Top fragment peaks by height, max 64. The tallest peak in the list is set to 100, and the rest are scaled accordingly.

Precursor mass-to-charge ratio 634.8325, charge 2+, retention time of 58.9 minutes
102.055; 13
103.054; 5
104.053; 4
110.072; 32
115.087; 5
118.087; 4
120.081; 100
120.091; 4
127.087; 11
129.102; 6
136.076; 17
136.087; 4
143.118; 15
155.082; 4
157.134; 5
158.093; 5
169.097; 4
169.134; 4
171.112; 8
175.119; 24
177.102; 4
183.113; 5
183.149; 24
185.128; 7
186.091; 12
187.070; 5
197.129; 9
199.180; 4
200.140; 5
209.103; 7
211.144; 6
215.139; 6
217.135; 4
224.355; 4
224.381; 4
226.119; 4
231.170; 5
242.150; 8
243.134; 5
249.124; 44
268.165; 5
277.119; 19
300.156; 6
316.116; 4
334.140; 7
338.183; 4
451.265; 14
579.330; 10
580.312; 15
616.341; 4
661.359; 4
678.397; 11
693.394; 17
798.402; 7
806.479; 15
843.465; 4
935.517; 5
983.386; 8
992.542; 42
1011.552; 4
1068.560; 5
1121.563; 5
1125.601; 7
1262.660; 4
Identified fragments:
ion	m/z
immonium E	102.055
immonium F	120.081
immonium Y	136.076
y1-NH3	158.093
y1	175.119
internal EG	187.070
internal EL-CO	215.139
internal EL	243.134
a2	249.124
b2	277.119
internal GEL	300.156
internal EGE	316.116
b3	334.140
y3	451.265
y4	580.312
y5	693.394
y6	806.479
y7	935.517
y8	992.542
Candidate sequences: {"FEGELLEYLR": "secure"}
Modified residues: none; Formula: C59H89N13O18; Error: +4.4 ppm; Cleavages seen: 7 of 9; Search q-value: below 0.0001; Neutral mass: 1267.650 Da; Residues whose order the peaks leave open: F1-E2, Y8-L9

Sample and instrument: Sampled organism(s): Streptomyces peucetius subsp. caesius. The peptides come from proteins digested with trypsin. Precursors were fragmented using HCD; instrument: Q Exactive HF.